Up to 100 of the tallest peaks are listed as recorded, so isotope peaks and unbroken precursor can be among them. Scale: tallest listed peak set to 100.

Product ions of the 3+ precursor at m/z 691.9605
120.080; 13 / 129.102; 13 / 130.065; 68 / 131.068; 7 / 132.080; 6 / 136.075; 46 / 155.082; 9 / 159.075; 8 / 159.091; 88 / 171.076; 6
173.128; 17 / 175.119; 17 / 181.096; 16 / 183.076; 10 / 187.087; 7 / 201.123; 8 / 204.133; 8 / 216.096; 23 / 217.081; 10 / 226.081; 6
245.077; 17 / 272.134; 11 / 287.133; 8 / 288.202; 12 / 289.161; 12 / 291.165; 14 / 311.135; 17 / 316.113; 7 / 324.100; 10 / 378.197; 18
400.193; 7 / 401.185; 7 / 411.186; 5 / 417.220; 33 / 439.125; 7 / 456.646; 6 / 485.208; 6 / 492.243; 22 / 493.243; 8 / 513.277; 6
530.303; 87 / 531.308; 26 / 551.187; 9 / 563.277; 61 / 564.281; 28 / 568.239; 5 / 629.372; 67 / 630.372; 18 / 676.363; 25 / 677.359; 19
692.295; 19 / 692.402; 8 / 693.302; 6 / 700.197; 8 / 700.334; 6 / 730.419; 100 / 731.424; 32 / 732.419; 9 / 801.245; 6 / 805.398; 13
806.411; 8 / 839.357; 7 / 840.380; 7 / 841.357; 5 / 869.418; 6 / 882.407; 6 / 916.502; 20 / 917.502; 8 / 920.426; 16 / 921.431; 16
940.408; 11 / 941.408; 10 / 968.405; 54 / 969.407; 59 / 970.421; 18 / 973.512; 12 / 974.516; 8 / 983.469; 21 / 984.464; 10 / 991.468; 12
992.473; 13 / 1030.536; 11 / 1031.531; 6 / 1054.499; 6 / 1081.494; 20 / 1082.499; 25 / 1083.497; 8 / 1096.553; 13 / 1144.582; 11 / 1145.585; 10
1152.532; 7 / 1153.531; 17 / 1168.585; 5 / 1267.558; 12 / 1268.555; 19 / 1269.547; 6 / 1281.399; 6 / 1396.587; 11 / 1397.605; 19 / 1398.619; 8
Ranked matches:
1. YC(+57.02)DM(+15.99)NTENGGWTVIQNR: confident
PTMs: carbamidomethylation on C2 and oxidation on M4
Precursor mass error: -4.0 ppm
Bond coverage: 14 of 16
Taxon: Homo sapiens
Neutral mass: 2072.860 Da
Stretches of unproven order: Y1-C2, M4-N5
Peak labels:
175.119  y1
289.161  y2
417.220  y3
530.303  y4
629.372  y5
730.419  y6
916.502  y7
973.512  y8
1030.536  y9
1144.582  y10
324.100  b2
439.125  b3
700.197  b5
801.245  b6
272.134  y2-17
400.193  y3-17
513.277  y4-17
136.075  immonium Y
159.091  immonium W
531.308  y4+i
630.372  y5+i
731.424  y6+i
917.502  y7+i
974.516  y8+i
1031.531  y9+i
1145.585  y10+i

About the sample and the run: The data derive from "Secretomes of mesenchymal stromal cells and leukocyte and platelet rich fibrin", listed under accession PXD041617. Sample origin: Homo sapiens. Proteolysis was carried out with trypsin. Instrument: LTQ Orbitrap Elite; fragmentation: HCD.